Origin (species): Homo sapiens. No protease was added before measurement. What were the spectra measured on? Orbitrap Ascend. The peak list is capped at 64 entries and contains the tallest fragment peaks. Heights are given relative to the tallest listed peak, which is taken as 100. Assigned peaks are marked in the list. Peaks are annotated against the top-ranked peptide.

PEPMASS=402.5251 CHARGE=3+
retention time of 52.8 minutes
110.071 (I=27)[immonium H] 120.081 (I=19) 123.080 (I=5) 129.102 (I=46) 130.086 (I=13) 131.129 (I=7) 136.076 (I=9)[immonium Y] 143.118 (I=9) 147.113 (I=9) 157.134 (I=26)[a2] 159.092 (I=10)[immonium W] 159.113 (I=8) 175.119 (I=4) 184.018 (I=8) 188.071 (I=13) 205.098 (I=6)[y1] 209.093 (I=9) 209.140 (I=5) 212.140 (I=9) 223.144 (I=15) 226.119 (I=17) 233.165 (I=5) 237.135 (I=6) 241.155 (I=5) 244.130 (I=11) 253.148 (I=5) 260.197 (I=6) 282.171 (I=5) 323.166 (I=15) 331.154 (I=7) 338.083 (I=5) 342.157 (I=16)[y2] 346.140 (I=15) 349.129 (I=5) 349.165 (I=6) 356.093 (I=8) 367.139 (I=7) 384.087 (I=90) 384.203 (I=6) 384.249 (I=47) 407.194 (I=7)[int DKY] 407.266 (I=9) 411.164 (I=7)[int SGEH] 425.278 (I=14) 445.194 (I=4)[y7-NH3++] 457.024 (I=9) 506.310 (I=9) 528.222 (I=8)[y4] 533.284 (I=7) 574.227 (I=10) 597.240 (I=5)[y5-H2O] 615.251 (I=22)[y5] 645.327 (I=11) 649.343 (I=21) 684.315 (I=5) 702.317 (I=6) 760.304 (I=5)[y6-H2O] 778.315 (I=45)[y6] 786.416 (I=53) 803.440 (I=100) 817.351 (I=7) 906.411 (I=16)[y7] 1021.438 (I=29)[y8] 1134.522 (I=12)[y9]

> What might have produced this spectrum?
ALDKYSGEHW, probability 0.99

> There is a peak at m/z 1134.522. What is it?
The signal at m/z 1134.522 is annotated y9: the last 9 residues (LDKYSGEHW), charge 1+.